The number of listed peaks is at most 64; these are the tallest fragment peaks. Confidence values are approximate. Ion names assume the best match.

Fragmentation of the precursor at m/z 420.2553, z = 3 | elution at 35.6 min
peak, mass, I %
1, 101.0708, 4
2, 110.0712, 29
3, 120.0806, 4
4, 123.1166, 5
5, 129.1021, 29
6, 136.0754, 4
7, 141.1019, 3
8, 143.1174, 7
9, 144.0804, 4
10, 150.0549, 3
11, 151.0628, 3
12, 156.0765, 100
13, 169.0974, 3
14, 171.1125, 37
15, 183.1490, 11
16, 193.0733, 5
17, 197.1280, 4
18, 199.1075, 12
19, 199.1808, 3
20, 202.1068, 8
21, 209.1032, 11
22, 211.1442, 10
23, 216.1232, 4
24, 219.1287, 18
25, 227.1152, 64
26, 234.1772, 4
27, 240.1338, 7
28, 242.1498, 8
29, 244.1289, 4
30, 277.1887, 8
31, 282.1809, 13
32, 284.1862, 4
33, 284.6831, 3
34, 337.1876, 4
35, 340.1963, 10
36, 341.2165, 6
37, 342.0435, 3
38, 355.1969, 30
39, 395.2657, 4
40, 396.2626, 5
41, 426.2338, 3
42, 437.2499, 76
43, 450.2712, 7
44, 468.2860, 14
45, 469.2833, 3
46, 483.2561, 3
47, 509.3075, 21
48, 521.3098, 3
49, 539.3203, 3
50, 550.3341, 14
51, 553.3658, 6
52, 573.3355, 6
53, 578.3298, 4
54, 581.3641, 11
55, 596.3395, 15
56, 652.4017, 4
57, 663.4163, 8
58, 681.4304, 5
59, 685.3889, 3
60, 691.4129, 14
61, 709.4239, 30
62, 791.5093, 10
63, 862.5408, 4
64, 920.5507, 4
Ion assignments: y1 (156.0765), y2 (227.1152), y3 (340.1963), y4 (437.2499), y4^2 (219.1287), y5 (550.3341), y6 (663.4163), y7 (791.5093), y7^2 (396.2626), y8 (920.5507), y9^2 (509.3075), y11^2 (573.3355), b2 (171.1125), b3 (242.1498), b6 (596.3395), b7 (709.4239), y2-18 (209.1032), b6-18 (578.3298), b7-18 (691.4129), a2 (143.1174), a7 (681.4304), internal-AP-28 (141.1019), internal-AP (169.0974), internal-IP-28 (183.1490), internal-IP (211.1442), internal-PIA (282.1809), internal-PEK-18 (337.1876), internal-PEK (355.1969), internal-IPIA (395.2657), internal-APEK (426.2338), internal-PEKLI (581.3641), imm(H) (110.0712)
Sequence: LGAPEKLIPIAH - high, 99%
Molecular formula: C59H99N15O15; Calculated monoisotopic mass: 1257.7445 Da; Intensity explained: 77%; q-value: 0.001; Precursor neutral mass: 1257.744 Da

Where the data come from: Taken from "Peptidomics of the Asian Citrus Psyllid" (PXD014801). The sample was prepared from Diaphorina citri. Peptides extracted with phenol, chloroform/methanol or TCA/acetone methods, separated by centrifugal ultrafiltration, desalted, and analysed by high-resolution LC-MS/MS on an Orbitrap Fusion Lumos. The peptides under study were measured in the absence of a protease digestion step. The experiment used Orbitrap Fusion Lumos as its mass spectrometer.